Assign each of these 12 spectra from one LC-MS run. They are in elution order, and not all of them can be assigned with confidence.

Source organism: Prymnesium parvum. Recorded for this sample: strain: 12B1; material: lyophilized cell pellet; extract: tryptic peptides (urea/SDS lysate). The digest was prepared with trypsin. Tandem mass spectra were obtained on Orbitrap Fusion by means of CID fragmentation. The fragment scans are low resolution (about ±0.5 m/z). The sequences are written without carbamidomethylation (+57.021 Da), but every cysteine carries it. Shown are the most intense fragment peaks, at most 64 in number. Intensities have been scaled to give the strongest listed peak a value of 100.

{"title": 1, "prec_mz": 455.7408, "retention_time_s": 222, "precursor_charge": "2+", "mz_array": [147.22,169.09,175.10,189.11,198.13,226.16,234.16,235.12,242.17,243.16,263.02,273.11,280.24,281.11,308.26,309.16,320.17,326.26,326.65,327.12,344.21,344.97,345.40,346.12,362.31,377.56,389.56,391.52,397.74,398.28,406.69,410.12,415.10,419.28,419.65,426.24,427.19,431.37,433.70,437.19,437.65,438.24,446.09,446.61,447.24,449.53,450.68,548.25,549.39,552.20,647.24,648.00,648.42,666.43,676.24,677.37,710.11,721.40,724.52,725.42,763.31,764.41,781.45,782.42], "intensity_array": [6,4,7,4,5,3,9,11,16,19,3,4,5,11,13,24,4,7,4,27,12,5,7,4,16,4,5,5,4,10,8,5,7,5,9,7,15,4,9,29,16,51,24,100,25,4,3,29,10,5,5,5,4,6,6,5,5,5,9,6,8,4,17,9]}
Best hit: none found

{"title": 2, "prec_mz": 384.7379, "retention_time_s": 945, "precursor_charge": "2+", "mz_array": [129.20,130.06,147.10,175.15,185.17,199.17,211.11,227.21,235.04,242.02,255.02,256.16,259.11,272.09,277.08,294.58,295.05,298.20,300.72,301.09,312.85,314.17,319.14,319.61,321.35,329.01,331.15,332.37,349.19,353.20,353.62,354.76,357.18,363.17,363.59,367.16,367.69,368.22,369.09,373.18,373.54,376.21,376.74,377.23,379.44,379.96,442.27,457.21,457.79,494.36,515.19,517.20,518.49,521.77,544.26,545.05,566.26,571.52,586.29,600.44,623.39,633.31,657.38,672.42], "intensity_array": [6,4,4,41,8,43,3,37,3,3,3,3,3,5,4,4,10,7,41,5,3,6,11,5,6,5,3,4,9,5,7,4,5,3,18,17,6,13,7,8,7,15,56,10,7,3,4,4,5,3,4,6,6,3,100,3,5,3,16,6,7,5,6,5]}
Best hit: unassigned

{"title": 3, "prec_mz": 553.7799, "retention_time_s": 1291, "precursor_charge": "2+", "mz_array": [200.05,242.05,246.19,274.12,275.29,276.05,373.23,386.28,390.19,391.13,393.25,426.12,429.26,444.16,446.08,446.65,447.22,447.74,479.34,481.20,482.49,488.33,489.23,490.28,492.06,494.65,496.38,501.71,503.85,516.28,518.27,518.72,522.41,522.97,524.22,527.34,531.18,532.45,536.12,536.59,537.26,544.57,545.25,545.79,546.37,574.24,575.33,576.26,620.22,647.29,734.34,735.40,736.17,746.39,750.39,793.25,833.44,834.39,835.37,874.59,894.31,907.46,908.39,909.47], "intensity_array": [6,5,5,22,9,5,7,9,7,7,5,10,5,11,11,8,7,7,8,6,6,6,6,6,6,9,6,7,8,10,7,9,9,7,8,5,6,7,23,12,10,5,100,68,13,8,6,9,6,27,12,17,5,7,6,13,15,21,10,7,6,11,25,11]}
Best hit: no reliable match

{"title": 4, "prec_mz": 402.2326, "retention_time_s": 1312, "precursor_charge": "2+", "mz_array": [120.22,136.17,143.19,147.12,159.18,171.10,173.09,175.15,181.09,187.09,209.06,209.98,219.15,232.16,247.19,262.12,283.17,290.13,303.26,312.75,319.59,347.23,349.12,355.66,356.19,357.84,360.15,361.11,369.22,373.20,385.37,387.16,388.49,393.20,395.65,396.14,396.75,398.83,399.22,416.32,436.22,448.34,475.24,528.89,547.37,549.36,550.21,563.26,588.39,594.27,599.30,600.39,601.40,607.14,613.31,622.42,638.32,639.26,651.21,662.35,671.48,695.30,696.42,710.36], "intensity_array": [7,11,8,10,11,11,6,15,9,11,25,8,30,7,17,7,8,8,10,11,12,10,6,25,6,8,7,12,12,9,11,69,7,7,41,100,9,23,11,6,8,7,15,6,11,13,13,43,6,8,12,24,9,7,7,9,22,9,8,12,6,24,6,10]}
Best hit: not identified

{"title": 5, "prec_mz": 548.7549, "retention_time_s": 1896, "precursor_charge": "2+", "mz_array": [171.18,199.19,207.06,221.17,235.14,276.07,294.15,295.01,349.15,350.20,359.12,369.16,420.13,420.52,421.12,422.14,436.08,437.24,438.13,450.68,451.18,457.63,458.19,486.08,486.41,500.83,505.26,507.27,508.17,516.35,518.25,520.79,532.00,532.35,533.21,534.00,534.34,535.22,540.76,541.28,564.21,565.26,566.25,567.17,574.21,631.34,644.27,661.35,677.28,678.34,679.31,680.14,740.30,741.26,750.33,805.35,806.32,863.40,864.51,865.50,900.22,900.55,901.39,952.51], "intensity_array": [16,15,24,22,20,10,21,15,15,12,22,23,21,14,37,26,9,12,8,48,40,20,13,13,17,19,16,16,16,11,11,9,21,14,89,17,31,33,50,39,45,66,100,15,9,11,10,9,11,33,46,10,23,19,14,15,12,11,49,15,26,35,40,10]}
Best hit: no reliable match

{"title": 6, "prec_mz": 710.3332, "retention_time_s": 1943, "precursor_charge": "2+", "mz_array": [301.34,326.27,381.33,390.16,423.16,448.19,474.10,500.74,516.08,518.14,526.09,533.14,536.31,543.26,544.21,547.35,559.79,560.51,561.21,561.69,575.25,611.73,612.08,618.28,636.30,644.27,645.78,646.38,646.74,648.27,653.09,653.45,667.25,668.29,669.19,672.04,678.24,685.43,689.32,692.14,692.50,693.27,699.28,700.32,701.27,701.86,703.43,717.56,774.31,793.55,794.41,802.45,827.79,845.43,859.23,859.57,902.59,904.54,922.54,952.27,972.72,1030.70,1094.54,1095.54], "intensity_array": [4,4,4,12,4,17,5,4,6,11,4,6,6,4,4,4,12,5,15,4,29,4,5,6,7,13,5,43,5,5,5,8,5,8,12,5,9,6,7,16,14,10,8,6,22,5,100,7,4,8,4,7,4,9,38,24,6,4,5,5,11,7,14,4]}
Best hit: no confident match

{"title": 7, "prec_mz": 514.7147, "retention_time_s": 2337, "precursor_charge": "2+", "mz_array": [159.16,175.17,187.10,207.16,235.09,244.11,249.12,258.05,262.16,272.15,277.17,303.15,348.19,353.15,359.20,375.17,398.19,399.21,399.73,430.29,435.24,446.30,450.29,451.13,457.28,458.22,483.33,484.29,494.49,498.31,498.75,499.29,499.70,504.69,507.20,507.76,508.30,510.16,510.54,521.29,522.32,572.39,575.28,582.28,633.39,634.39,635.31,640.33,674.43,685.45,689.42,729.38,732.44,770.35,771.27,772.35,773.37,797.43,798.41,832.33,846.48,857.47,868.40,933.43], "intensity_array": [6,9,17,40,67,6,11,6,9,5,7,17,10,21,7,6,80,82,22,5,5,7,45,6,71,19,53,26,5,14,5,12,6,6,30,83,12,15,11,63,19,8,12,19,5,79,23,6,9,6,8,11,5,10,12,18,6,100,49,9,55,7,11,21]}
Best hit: no peptide assigned

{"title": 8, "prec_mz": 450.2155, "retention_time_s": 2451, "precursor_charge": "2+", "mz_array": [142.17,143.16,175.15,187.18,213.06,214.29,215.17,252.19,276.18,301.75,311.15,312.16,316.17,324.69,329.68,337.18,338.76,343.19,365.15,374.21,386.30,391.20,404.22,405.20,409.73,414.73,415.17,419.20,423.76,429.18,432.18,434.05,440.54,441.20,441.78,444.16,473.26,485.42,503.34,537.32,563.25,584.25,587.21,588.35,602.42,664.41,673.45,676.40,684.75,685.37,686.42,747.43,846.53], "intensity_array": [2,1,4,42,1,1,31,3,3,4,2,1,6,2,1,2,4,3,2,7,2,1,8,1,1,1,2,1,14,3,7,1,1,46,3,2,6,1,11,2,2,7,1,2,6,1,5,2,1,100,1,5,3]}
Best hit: unknown

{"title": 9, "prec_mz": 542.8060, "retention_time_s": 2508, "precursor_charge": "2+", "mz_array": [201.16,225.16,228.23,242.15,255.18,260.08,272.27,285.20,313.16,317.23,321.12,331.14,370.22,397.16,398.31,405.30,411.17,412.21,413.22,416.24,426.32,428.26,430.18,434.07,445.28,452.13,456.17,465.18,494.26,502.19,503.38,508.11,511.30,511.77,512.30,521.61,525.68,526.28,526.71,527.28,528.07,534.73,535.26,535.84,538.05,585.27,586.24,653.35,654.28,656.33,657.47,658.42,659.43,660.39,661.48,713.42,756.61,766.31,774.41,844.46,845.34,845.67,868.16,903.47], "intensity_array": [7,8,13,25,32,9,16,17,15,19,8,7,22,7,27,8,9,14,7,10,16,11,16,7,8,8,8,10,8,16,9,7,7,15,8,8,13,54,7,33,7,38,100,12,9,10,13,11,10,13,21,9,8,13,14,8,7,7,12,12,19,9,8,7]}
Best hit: none found

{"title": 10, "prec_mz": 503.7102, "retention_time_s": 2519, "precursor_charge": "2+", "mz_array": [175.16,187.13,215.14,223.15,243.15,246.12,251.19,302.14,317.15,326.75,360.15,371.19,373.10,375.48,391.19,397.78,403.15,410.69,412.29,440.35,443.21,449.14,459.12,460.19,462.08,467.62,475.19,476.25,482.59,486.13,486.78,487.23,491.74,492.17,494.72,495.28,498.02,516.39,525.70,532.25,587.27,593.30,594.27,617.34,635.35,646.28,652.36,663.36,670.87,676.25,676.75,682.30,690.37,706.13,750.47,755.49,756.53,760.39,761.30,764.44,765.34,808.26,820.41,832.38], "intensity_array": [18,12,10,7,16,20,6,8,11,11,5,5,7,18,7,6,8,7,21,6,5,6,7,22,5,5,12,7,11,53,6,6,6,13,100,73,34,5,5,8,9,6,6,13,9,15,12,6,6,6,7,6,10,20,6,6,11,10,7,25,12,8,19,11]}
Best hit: unidentified

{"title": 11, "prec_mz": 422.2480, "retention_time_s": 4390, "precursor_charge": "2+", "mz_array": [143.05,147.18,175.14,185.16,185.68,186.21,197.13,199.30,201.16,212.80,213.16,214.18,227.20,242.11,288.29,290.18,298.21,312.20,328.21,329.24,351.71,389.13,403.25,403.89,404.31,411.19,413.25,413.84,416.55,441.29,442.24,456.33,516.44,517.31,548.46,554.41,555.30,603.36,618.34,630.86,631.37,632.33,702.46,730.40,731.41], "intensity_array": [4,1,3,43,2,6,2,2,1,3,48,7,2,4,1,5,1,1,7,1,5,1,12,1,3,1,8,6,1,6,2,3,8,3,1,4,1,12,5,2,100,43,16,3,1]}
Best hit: LVDLLDR
Confidence: 80%
Close rivals: VIDLLDR [5%]; none of these [15%]
The evidence is split between these peptides.
Assigned peaks, assuming the first:
  175.14 y1
  185.16 a2
  213.16 b2
  290.18 y2
  328.21 b3
  403.25 y3
  441.29 b4
  442.24 b4 isotope
  516.44 y4
  517.31 y4 isotope
  554.41 b5
  555.30 b5 isotope
  631.37 y5
  632.33 y5 isotope
  730.40 y6
  731.41 y6 isotope

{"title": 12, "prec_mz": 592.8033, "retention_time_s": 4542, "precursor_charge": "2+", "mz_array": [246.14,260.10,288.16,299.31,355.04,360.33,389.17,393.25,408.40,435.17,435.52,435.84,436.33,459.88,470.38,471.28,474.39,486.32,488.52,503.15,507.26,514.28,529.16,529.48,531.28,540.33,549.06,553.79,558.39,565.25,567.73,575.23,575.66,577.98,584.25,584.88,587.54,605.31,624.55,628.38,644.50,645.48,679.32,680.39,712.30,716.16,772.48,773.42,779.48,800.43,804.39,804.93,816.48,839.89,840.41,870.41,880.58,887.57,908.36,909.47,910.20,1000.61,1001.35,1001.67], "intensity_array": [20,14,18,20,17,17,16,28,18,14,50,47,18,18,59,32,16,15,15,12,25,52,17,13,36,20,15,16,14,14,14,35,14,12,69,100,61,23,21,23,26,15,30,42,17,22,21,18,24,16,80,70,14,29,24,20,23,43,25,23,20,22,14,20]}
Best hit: unknown